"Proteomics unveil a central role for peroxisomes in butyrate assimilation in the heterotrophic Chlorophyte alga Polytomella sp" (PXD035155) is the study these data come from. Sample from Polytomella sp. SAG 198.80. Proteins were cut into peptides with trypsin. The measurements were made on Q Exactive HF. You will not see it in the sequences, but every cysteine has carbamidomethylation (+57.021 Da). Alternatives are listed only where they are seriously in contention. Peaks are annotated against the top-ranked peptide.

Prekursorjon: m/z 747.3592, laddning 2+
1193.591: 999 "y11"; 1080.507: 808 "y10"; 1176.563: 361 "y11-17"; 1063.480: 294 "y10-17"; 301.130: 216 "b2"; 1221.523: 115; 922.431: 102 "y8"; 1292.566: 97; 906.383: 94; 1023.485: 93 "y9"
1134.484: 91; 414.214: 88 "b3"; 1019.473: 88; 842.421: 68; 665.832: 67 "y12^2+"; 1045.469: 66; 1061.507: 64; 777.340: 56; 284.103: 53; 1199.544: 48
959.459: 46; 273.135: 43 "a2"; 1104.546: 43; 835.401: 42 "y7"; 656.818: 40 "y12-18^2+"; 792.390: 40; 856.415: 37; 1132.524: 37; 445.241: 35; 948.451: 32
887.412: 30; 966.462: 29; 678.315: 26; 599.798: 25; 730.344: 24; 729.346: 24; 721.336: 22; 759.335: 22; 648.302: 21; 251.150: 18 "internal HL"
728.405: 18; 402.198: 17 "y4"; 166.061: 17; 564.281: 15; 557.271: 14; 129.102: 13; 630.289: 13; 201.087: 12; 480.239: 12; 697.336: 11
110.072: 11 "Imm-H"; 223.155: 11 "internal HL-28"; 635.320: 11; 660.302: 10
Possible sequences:
1) YHLGTSYNRPTAN (high)
Mods: none | Elemental formula: C65H96N20O21 | Monoisotopic mass: 1492.7059 Da | Error: -1.4 ppm | Intensity explained: 68% | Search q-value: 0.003 | Peptide ends: one end was not made by the enzyme | Residues the ladder does not order: Y7-R9, P10-N13